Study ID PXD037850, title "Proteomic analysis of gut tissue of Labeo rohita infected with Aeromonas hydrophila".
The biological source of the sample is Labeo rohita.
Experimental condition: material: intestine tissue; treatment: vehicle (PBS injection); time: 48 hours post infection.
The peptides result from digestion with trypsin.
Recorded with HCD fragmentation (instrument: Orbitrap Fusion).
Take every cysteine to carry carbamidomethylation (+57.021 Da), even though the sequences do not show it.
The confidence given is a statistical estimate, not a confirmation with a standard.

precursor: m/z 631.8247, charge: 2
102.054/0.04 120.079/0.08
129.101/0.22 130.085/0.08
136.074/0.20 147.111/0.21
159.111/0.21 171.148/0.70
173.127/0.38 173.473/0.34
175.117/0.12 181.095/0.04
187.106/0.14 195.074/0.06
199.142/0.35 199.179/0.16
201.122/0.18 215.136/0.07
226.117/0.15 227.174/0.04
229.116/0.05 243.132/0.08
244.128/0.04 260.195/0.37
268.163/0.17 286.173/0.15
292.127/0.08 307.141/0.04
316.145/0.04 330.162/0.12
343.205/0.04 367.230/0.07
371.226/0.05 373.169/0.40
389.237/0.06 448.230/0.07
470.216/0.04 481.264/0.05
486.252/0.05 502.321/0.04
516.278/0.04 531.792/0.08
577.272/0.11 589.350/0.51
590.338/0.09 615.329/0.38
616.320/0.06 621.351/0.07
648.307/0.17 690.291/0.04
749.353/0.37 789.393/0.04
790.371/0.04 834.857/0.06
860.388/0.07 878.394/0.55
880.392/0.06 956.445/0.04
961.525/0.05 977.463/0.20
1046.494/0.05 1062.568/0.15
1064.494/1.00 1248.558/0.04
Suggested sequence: VVSVETAECLR
Conf.: high
Precursor mass error: +1.0 ppm
Intensity explained: 53%
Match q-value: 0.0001
Observed mass: 1261.635 Da
Ions assigned: {"102.054": "imm(E)", "159.111": "int VS-CO", "171.148": "a2", "175.117": "y1", "187.106": "int VS", "199.142": "b2", "201.122": "int VE-CO", "229.116": "int VE", "268.163": "b3-H2O", "286.173": "b3", "316.145": "y5-NH3^2", "330.162": "int VET", "367.230": "b4-H2O", "448.230": "y3", "577.272": "y4", "615.329": "b6", "648.307": "y5", "749.353": "y6", "860.388": "y7-H2O", "878.394": "y7", "977.463": "y8", "1046.494": "y9-H2O", "1064.494": "y9"}